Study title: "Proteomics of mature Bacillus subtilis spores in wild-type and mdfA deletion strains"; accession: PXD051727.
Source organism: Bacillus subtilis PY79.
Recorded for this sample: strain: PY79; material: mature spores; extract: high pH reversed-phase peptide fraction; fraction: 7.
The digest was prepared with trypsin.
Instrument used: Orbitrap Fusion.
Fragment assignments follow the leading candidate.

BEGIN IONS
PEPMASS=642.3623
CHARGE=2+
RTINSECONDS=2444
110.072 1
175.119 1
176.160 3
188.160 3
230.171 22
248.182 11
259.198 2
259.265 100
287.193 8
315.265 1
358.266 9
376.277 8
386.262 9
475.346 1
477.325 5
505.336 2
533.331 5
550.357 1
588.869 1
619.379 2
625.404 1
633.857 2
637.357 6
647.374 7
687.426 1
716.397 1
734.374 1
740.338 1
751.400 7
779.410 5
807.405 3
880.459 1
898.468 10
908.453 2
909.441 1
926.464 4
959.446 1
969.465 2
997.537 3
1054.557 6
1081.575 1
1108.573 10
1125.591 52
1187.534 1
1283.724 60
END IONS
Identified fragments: y1 (376.277); y2 (477.325); y3 (637.357); y4 (751.400); y5 (898.468); y6 (997.537); b1 (287.193); b2 (386.262); b3 (533.331); b4 (647.374); b5 (807.405); b6 (908.453); y4-NH3 (734.374); y5-H2O (880.459); a1 (259.198); a2 (358.266); a3 (505.336); a4 (619.379); a5 (779.410); precursor-NH3++ (633.857); precursor (1283.724); cleaved tag (230.171)
Ranking:
1. (tmt)-GVFNC(cam)TK(tmt) - confident
Modified residues: a TMT 6/10/11-plex tag on the N-terminus, carbamidomethylation on C5 and a TMT 6/10/11-plex tag on K7; Cleavages seen: 6 of 6; Protein's organism: Bacillus subtilis; Neutral mass: 1282.710 Da